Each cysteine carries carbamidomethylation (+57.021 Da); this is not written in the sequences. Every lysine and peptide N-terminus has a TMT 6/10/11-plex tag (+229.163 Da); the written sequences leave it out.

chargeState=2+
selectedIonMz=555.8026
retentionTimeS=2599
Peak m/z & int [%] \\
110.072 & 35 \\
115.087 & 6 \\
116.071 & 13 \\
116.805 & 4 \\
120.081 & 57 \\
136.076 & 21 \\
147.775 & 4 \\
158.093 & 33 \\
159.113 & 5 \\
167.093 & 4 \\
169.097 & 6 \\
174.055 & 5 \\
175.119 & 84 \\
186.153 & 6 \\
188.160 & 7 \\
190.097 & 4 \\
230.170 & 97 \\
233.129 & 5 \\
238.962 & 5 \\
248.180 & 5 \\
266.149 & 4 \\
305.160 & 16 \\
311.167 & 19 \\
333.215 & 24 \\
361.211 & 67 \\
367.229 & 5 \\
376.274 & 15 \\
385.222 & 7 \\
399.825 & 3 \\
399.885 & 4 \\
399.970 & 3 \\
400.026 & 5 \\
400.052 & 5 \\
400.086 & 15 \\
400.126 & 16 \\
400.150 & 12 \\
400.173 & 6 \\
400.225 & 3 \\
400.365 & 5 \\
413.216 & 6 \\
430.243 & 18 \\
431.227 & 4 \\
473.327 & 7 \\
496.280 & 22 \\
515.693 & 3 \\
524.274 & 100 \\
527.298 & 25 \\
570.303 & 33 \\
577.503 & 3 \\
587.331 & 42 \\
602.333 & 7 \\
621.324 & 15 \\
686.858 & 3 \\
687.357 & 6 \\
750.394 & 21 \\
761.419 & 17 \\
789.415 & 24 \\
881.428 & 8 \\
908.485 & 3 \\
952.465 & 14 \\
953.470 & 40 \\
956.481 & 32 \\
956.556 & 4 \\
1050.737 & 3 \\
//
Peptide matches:
1. MYPPAFR (prob. 95%)
PTMs: only the fixed ones; Precursor mass error: +1.1 ppm; Bonds covered: 5 of 6; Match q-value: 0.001; Protein's organism: Rattus norvegicus; Observed mass: 1109.591 Da; Residues the ladder does not order: P4-A5
Annotated peaks: 524.274 (b2); 230.170 (whole tag); 175.119 (y1); 361.211 (b1); 120.081 (Imm-F); 587.331 (y5); 570.303 (y5-NH3); 158.093 (y1-NH3); 333.215 (a1); 789.415 (b5); 496.280 (a2); 750.394 (y6); 136.076 (Imm-Y); 761.419 (a5); 305.160 (y2-NH3); 621.324 (b3); 169.097 (int. PA); 413.216 (int. PPAF); 266.149 (int. PPA)

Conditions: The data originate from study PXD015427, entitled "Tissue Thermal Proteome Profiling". organism=Rattus norvegicus. Digestion was done with trypsin. Fragment spectra were generated by HCD and measured on Q Exactive.